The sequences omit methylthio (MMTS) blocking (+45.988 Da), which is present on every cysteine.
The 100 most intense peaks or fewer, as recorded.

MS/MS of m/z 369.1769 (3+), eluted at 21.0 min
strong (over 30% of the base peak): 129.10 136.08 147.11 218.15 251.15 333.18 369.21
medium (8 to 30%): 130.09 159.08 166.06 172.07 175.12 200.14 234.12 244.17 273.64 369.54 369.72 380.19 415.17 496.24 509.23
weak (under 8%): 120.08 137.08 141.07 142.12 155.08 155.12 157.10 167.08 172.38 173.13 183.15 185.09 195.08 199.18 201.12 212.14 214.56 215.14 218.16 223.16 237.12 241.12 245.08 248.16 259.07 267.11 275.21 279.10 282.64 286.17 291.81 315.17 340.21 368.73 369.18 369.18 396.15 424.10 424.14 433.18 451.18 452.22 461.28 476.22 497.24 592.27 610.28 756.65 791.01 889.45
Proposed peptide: LHEETYDAK
Conf.: 99%
Lower-ranked matches: none close
PTMs: none
Molecular formula: C48H72N12O18
Theoretical neutral mass: 1104.5088 Da
Precursor error: +0.1 ppm
Share of listed intensity explained: 61%
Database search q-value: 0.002
Stretches of unproven order: L1-H2
Ion assignments:
147.11 y(1)
218.15 y(2)
333.18 y(3)
496.24 y(4)
251.15 b(2)
380.19 b(3)
509.23 b(4)
610.28 b(5)
129.10 y(1)-H2O
130.09 y(1)-NH3
200.14 y(2)-H2O
201.12 y(2)-NH3
315.17 y(3)-H2O
592.27 b(5)-H2O
223.16 a(2)
369.18 precursor 3+
267.11 int HE
279.10 int YD
396.15 int HEE
451.18 int TYDA
136.08 imm(Y)
137.08 imm(Y) M+1
497.24 y(4) M+1

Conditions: The sample is from Marchantia polymorpha. The peptides result from digestion with trypsin. The spectra come from Orbitrap Exploris 480, and fragmentation was by HCD.